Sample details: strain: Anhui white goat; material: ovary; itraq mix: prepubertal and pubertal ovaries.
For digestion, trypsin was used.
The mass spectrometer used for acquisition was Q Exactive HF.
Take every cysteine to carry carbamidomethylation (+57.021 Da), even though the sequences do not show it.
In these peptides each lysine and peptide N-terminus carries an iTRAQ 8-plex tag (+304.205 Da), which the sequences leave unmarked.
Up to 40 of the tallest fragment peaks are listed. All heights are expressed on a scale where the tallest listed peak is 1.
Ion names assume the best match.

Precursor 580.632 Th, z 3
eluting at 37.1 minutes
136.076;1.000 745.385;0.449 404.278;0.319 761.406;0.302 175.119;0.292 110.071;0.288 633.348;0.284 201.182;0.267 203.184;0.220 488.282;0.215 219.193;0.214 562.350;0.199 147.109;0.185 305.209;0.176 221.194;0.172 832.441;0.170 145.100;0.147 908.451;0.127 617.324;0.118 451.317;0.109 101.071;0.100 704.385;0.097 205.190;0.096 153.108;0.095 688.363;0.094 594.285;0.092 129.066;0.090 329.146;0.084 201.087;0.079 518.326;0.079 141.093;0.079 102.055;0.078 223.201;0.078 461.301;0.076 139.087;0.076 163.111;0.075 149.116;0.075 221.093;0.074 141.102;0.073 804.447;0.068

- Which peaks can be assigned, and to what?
  175.119 → y1 +R
488.282 → y4 +ALE
617.324 → y5 +E
688.363 → y6 +A
745.385 → y7 +G
908.451 → y8 +Y
404.278 → b1 +V
461.301 → b2 +G
518.326 → b3 +G
633.348 → b4 +N(+0.98)
704.385 → b5 +A
761.406 → b6 +G
832.441 → b7 +A
804.447 → a7
101.071 → internal-AG-CO
129.066 → internal-AG
201.087 → internal-AE
221.093 → internal-YG
329.146 → internal-GAEA
102.055 → imm. E
136.076 → imm. Y

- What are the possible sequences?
  1) VGGN(+0.98)AGAYGAEALER (0.99)

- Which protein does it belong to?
  Hemoglobin subunit alpha-1 (HBA1, P0CH25), residues 18 to 32; it is shared, with other genes numbering 2.

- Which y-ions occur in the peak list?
  y1, y4, y5, y6, y7 and y8.